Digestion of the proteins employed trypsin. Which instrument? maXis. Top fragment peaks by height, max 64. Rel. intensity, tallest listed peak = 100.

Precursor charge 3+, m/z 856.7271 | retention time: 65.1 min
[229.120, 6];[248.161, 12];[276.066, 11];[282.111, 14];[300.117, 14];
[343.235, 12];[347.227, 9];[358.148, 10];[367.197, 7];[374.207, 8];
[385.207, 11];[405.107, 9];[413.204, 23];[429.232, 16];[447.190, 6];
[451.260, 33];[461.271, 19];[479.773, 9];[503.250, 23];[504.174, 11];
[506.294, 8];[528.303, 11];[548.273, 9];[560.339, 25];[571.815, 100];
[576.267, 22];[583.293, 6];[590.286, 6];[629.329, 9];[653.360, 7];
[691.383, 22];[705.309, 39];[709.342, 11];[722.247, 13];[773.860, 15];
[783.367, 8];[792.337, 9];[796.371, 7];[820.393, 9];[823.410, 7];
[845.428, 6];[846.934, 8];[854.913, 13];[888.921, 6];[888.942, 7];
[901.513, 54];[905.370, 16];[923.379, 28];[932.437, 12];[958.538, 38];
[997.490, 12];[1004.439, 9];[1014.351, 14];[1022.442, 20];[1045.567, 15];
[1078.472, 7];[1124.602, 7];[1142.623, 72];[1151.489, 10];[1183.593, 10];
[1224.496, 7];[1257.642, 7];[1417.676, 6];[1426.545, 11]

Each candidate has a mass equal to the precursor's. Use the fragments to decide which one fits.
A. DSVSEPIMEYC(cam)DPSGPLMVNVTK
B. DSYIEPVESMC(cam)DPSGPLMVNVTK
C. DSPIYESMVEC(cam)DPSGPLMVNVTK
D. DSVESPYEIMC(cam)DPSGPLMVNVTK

(C)

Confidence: high
What each peak is:
y11^2 571.815
y11 1142.623
y8 901.513
b6 705.309
y9 958.538
y8^2 451.260
b8 923.379
y5 560.339
b4 413.204
int. PIYE 503.250
b5 576.267
y6 691.383
b9 1022.442
y4 461.271
b8-H2O 905.370
y14^2 773.860
y10 1045.567
b3 300.117
b3-H2O 282.111
y2 248.161
y17^2 932.437
y13^2 709.342
b12 1426.545
int. C(cam)D 276.066
int. VEC(cam)D 504.174
a4 385.207
b10 1151.489
int. EC(cam)D 405.107
y12^2 629.329
b7 792.337
y3 347.227
a5 548.273
y9^2 479.773
b9-H2O 1004.439
int. PIY 374.207
y11-H2O 1124.602
y19^2 1078.472
y15^2 823.410
y12 1257.642
y13 1417.676
int. PSGPLM 583.293
int. ESMV 447.190
y16^2 888.921
int. VE 229.120
Probable co-eluting peptide: VDTLVSVAESFGYPVK (2+), giving y3 343.235, b4 429.232, y4 506.294, b5 528.303, y9 997.490, y11 1183.593